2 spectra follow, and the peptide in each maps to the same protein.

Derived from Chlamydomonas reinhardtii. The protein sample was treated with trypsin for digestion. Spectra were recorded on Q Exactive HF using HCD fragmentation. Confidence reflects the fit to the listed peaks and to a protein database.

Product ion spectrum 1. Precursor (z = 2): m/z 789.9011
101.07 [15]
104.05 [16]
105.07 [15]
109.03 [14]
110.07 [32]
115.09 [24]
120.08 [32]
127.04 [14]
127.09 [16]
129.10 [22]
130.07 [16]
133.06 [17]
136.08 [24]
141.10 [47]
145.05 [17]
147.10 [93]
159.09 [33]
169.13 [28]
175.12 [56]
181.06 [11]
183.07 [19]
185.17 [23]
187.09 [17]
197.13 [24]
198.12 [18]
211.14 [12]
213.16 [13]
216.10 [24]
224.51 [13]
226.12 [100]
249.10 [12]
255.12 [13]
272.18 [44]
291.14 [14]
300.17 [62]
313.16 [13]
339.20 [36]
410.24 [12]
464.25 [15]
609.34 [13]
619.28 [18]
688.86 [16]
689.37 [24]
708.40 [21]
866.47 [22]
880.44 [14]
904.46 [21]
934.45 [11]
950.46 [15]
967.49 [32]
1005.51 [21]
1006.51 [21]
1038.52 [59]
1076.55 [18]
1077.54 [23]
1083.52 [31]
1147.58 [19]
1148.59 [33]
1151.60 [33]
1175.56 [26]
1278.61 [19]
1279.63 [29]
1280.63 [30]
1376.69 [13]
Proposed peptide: AMPQLASGDVYGTLR, near certain, 99%
Matched peaks:
- y10, 1038.52
- y1, 175.12
- y11, 1151.60
- y9, 967.49
- Y immonium, 136.08
- y13++ isotope, 689.37
- y6, 708.40
- y13++, 688.86
- M immonium, 104.05
- Q immonium, 101.07
- y9-NH3, 950.46
- y8, 880.44
- y13, 1376.69
- y5, 609.34

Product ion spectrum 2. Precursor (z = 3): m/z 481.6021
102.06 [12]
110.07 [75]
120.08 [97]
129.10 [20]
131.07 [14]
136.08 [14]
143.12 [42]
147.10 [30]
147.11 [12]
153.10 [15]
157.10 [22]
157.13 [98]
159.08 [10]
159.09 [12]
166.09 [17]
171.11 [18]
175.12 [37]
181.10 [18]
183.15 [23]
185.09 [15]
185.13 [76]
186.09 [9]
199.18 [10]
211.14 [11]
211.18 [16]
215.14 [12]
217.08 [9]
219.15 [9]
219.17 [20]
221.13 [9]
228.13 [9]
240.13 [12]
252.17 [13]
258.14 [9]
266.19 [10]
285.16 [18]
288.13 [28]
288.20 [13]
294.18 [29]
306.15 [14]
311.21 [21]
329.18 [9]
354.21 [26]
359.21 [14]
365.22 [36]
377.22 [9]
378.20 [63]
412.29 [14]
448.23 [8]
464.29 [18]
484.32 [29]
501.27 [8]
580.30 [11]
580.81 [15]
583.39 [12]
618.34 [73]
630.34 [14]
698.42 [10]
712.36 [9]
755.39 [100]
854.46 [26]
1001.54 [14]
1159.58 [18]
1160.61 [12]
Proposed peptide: IAVGTFVHGLSWR, near certain, 99%
Matched peaks:
- y6, 755.39
- a2, 157.13
- F immonium, 120.08
- b2, 185.13
- H immonium, 110.07
- y5, 618.34
- y6++, 378.20
- int(AV-CO), 143.12
- y1, 175.12
- int(GTF-H2O), 288.13
- y7, 854.46
- int(VG), 157.10
- int(VG-CO), 129.10
- int(AV), 171.11
- y10, 1159.58
- y10++ isotope, 580.81
- int(GTF), 306.15
- y8, 1001.54
- int(VGT-H2O), 240.13
- W immonium, 159.09
- y10++, 580.30
- int(GT), 159.08
- b3-H2O, 266.19
- int(AVGT), 329.18
- int(VGT), 258.14
- int(AVG), 228.13
- y3, 448.23
- y8++, 501.27

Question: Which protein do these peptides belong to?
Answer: Uncharacterized protein (CHLRE_10g460100v5, A0A2K3DBU0).